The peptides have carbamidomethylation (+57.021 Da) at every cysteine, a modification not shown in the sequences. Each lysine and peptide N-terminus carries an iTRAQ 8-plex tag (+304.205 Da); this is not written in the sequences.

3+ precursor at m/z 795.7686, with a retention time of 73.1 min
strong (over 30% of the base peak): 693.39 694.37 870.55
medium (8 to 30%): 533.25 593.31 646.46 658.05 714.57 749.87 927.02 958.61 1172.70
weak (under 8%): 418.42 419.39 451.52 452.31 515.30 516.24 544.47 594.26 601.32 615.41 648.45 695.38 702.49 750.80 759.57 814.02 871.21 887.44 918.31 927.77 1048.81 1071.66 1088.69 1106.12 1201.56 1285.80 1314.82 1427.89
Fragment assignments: b13^2 at 870.55, y4 at 533.25, y5 at 646.46, b9^2 at 658.05, b14^2 at 927.02, y10^2 at 593.31, b11^2 at 749.87, y8 at 958.61, b10^2 at 714.57, y7 at 887.44, y6 at 759.57, b7 at 1088.69, b16^2 at 1048.81, y9 at 1071.66, y3 at 419.39, b9 at 1314.82, y4-18 at 515.30, b12^2 at 814.02, b17^2 at 1106.12, b10 at 1427.89, b2 at 615.41, b14-18^2 at 918.31
Peptide call: FYTESGVLLLAQLLNEDR
Certainty: near certain
Modifications: only the fixed ones
Molecular formula: C101[13C]7H173N26[15N]O33
Matched intensity: 50%
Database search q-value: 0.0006
Neutral mass: 2384.284 Da

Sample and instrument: The sample material stems from Rattus rattus. Conditions of this sample: material: INS-1E insulinoma cells; strain: INS-1E. The digesting enzyme was trypsin. Fragmentation by CID; spectra measured on LTQ Orbitrap Velos. Fragments were measured at unit resolution, so match them within 0.5 m/z.